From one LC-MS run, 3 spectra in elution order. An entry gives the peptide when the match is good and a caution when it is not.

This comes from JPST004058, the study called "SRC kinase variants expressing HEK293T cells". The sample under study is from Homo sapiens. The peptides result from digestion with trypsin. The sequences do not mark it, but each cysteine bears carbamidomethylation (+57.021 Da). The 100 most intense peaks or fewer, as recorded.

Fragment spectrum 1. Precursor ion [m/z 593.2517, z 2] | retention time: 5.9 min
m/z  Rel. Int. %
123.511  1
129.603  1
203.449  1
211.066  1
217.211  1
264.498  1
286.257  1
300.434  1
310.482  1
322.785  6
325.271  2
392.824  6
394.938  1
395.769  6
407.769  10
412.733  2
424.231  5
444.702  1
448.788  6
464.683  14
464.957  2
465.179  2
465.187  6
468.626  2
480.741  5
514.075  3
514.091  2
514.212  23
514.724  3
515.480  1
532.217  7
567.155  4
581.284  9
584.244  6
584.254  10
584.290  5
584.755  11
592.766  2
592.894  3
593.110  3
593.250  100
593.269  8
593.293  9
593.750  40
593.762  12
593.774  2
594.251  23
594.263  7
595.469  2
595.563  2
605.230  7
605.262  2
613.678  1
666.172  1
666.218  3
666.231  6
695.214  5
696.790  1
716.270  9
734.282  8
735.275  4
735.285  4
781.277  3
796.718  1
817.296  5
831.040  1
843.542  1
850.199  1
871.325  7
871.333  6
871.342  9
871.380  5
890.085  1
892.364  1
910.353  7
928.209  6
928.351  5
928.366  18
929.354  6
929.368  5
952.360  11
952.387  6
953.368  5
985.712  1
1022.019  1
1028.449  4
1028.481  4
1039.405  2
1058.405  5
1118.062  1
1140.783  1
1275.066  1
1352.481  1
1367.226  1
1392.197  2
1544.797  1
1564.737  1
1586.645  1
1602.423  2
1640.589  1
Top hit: SAVGHEY[Phospho]QSK - 0.99
Mods: phosphorylation on Y7
Calculated monoisotopic mass: 1184.4863 Da
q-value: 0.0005
Organism: Homo sapiens
Peaks accounted for:
* 605.23 = y4
* 734.28 = y5
* 871.33 = y6
* 928.35 = y7
* 464.68 = y7(2+)
* 514.21 = y8(2+)
* 952.36 = b8
* 1039.41 = b9
* 716.27 = y5-H2O
* 910.35 = y7-H2O
* 584.24 = parent-H2O(2+)
* 593.25 = parent(2+)
* 465.19 = y7(2+)+i
* 593.75 = parent(2+)+i
* 594.25 = parent(2+)+2i
* 735.29 = y5+i
* 953.37 = b8+i

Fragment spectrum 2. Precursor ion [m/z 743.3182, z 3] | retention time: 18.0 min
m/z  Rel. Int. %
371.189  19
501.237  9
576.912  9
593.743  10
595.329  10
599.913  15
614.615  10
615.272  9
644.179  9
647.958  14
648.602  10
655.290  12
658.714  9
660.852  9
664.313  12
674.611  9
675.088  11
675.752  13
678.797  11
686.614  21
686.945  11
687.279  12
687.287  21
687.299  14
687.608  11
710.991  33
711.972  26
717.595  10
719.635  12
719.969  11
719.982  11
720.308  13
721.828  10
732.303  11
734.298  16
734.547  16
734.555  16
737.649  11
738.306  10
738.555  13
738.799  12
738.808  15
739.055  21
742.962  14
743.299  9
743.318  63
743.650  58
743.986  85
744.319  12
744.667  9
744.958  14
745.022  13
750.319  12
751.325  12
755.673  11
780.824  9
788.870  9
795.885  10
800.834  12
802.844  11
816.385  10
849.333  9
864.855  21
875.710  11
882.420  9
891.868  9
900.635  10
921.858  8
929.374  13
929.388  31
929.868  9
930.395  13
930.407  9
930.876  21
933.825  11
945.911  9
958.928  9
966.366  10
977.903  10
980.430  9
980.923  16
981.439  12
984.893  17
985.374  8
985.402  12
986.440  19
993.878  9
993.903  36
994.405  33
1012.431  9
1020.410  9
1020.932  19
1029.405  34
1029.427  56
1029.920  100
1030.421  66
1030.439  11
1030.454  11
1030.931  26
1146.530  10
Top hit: AVAEEDNGSIGEETDSS[Phospho]PGRK - 0.60 or AVAEEDNGSIGEETDS[Phospho]SPGRK - 0.15 or AVAEEDNGSIGEET[Phospho]DSSPGRK - 0.10
The doubt is over which residue is modified.
Organism: Homo sapiens
Peaks accounted for under the best match:
* 750.32 = y14(2+)
* 864.86 = y16(2+)
* 929.37 = y17(2+)
* 993.90 = y18(2+)
* 1029.43 = y19(2+)
* 686.61 = y19(3+)
* 719.64 = y20(3+)
* 371.19 = b4
* 986.44 = b10
* 984.89 = y18-H2O(2+)
* 985.37 = y18-NH3(2+)
* 980.43 = y19-H3PO4(2+)
* 1020.41 = y19-H2O(2+)
* 737.65 = parent-NH3(3+)
* 743.32 = parent(3+)
* 686.95 = y19(3+)+i
* 687.28 = y19(3+)+2i
* 687.61 = y19(3+)+3i
* 719.97 = y20(3+)+i
* 720.31 = y20(3+)+2i
* 743.65 = parent(3+)+i
* 743.99 = parent(3+)+2i
* 744.32 = parent(3+)+3i
* 929.87 = y17(2+)+i
* 985.40 = y18-H2O(2+)+i
* 994.41 = y18(2+)+i
* 1029.92 = y19(2+)+i
* 1030.42 = y19(2+)+2i
* 1030.93 = y19(2+)+3i

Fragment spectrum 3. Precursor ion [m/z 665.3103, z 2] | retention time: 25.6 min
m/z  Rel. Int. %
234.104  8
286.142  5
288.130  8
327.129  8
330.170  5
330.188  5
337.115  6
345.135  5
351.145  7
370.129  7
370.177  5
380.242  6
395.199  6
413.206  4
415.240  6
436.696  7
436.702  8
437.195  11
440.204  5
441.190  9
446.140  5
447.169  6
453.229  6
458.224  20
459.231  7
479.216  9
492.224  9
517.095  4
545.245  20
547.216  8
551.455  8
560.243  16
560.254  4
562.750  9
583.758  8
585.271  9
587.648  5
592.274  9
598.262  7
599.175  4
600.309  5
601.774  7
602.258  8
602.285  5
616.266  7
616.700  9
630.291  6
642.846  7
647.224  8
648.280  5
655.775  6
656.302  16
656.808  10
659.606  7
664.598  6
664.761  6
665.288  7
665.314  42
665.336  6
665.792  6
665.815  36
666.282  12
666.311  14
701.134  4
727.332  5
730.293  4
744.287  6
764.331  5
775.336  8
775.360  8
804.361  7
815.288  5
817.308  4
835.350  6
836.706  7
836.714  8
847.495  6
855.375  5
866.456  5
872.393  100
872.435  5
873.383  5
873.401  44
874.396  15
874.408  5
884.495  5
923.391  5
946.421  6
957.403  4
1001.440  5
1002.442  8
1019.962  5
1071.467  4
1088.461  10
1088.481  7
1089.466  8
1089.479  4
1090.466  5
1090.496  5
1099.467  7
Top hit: AGLSEPSQLY[Phospho]GK - 0.99
Mods: phosphorylation on Y10
Calculated monoisotopic mass: 1328.6013 Da
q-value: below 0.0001
Organism: Homo sapiens
Peaks accounted for:
* 447.17 = y3
* 560.24 = y4
* 775.34 = y6
* 872.39 = y7
* 436.70 = y7(2+)
* 1001.44 = y8
* 1088.46 = y9
* 458.22 = b5
* 855.38 = y7-NH3
* 492.22 = y8-H2O(2+)
* 592.27 = y10-H2O(2+)
* 656.30 = parent-H2O(2+)
* 459.23 = b5+i
* 656.81 = parent-H2O(2+)+i
* 873.40 = y7+i
* 874.41 = y7+2i
* 1089.47 = y9+i
* 1090.47 = y9+2i